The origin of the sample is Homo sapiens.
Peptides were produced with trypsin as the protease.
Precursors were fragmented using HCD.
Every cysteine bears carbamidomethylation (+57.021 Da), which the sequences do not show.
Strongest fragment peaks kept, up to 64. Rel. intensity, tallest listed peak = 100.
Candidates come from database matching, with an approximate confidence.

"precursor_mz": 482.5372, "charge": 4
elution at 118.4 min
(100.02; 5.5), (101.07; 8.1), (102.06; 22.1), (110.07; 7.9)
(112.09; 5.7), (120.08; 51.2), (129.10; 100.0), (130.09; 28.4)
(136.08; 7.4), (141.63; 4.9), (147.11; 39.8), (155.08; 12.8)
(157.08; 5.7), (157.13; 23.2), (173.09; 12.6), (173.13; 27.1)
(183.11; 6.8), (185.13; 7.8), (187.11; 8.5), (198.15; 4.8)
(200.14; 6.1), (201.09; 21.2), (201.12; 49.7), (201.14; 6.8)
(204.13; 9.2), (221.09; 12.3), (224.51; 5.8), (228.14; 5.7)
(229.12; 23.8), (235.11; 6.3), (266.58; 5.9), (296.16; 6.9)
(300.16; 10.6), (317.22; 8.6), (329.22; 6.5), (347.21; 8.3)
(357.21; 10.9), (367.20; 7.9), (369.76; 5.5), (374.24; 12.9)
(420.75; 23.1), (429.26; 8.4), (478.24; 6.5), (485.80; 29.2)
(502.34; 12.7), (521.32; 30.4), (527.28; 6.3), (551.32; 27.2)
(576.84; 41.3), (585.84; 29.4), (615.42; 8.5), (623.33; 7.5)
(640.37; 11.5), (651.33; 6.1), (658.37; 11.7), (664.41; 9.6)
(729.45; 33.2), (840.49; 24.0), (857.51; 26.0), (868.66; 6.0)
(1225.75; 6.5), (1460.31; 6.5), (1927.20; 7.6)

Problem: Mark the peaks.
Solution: 147.11: y1, 374.24: y3, 502.34: y4, 615.42: y5, 729.45: y6, 857.51: y7, 429.26: y7++, 485.80: y8++, 521.32: y9++, 585.84: y10++, 357.21: b3, 658.37: b6, 129.10: y1-H2O, 130.09: y1-NH3, 840.49: y7-NH3, 420.75: y7-NH3++, 576.84: y10-H2O++, 640.37: b6-H2O, 329.22: a3, 300.16: internal-VEA, 101.07: imm Q, 102.06: imm E

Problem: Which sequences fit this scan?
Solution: IKDLSTVEALQNLKNLK
Est. probability: 99%